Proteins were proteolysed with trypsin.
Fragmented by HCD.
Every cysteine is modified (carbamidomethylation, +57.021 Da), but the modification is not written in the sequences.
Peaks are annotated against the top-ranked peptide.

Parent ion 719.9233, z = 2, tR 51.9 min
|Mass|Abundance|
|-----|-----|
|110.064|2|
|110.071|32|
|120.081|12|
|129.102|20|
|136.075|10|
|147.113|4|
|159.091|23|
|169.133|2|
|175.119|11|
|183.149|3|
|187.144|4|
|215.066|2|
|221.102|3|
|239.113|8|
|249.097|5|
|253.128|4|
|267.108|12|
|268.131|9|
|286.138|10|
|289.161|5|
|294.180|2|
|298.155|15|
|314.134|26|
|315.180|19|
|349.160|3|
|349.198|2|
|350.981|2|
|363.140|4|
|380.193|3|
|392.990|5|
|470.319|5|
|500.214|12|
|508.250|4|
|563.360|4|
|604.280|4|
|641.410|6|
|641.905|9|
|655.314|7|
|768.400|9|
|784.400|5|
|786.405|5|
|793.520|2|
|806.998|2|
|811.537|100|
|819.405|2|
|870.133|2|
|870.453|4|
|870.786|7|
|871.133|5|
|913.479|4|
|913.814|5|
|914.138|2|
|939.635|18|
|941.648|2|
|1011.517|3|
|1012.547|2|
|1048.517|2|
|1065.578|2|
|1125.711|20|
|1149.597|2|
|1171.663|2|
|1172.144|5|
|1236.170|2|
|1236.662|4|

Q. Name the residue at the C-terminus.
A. Arginine, R.

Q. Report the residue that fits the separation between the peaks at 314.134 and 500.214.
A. The spacing of 186.080 matches tryptophan (W), whose residue mass is 186.079.

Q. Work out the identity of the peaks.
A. y1 = 175.119, y7 = 811.537, y8 = 939.635, y8++ = 470.319, y9 = 1125.711, y9++ = 563.360, y11++ = 641.410, b2 = 215.066, b3 = 314.134, b4 = 500.214, y7-H2O = 793.520, a3 = 286.138, int(WK) = 315.180, imm(W) = 159.091

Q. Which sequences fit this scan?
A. [+42.0106]-DGVWKPTLVILR (confidence 0.99)

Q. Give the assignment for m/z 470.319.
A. At m/z 470.319 the ion is y8++, which denotes the last 8 residues (KPTLVILR), charge 2+.

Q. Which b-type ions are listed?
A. b2, b3 and b4.

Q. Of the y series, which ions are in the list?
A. y1, y7, y8, y9 and y11.